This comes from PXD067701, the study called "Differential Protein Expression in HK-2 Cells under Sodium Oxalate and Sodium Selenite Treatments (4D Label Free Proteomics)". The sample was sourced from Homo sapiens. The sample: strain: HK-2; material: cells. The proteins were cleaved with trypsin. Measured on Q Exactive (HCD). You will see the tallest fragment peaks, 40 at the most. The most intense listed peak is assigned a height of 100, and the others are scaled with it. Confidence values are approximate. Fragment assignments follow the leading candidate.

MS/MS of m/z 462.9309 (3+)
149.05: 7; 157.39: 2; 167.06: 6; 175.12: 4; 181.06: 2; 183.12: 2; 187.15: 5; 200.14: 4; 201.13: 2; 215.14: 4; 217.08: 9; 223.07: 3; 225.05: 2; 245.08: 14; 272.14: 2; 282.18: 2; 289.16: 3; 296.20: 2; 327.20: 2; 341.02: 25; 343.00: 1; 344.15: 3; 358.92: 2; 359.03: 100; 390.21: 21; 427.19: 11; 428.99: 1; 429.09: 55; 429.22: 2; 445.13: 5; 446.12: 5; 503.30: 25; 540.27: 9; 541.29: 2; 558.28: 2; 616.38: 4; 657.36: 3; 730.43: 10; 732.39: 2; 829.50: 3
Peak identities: y1+ = 175.12, y2+ = 289.16, y3+ = 390.21, y4+ = 503.30, y5+ = 616.38, y6+ = 730.43, y7+ = 829.50, b2+ = 245.08, b3+ = 344.15, b5+ = 558.28, b6+ = 657.36, y2-NH3+ = 272.14, b4-H2O+ = 427.19, b5-H2O+ = 540.27, a2+ = 217.08
Rank 1: DEVTIVNILTNR
Estimated confidence: 99%
Theoretical neutral mass: 1385.7514 Da | Backbone bonds with an ion: 9 of 11 | Protein: Annexin A2 (ANXA2, P07355) | Precursor neutral mass: 1385.771 Da